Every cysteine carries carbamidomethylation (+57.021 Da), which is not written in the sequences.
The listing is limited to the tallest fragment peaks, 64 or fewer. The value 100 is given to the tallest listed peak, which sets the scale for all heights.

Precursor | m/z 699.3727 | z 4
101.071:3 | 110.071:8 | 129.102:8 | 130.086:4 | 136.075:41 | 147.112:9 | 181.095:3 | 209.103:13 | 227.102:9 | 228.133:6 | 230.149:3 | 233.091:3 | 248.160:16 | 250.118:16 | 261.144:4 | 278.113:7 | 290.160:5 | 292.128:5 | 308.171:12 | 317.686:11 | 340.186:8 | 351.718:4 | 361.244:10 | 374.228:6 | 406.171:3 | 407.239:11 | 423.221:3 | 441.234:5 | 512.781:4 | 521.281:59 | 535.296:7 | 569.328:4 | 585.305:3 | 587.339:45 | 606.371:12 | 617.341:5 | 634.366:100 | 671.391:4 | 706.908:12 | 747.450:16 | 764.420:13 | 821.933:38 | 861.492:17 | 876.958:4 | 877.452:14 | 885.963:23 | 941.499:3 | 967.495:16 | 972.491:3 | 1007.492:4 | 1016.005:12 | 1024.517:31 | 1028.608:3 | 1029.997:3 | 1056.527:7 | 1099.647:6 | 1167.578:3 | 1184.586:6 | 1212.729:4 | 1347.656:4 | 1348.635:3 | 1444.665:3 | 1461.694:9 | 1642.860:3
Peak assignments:
  147.112 y_1 +K
  248.160 y_2 +T
  361.244 y_3 +L
  587.339 y_5 +PE
  1028.608 y_9
  1099.647 y_10 +A
  1212.729 y_11 +L
  671.391 y_12 2+ +E
  706.908 y_13 2+ +A
  764.420 y_14 2+ +D
  1642.860 y_15 +D
  821.933 y_15 2+
  885.963 y_16 2+ +Q
  967.495 y_17 2+ +Y
  1024.517 y_18 2+ +N
  209.103 b_2 +HA
  308.171 b_3 +V
  407.239 b_4 +V
  521.281 b_5 +N
  261.144 b_5 2+
  634.366 b_6 +L
  317.686 b_6 2+
  747.450 b_7 +I
  374.228 b_7 2+
  861.492 b_8 +N
  512.781 b_9 2+ +Y
  129.102 y_1-H2O
  130.086 y_1-NH3
  230.149 y_2-H2O
  569.328 y_5-H2O
  876.958 y_16-H2O 2+
  877.452 y_16-NH3 2+
  1016.005 y_18-NH3 2+
  290.160 b_3-H2O
  617.341 b_6-NH3
  606.371 a_6
  227.102 int(PE)
  228.133 int(NL)
  250.118 int(NY-CO)
  278.113 int(NY)
  292.128 int(YQ)
  340.186 int(IPE)
  406.171 int(NYQ)
  441.234 int(PELT)
  101.071 immonium Q
  110.071 immonium H
  136.075 immonium Y
Peptide: HAVVNLINYQDDAELATRAIPELTK (0.99)
Mods: none
Calculated monoisotopic mass: 2793.4661 Da
Precursor error: -1.6 ppm
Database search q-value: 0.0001
Organism: Homo sapiens
Order not shown by the fragments: H1-A2, T17-I20, P21-E22

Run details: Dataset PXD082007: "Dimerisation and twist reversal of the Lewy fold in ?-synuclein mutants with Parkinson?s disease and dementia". Biological source: Homo sapiens. The sample: material: brain; extract: sarkosyl-insoluble fraction; method: label-free LC-MS/MS, Q Exactive Plus. For digestion, trypsin was used. Acquired with HCD fragmentation.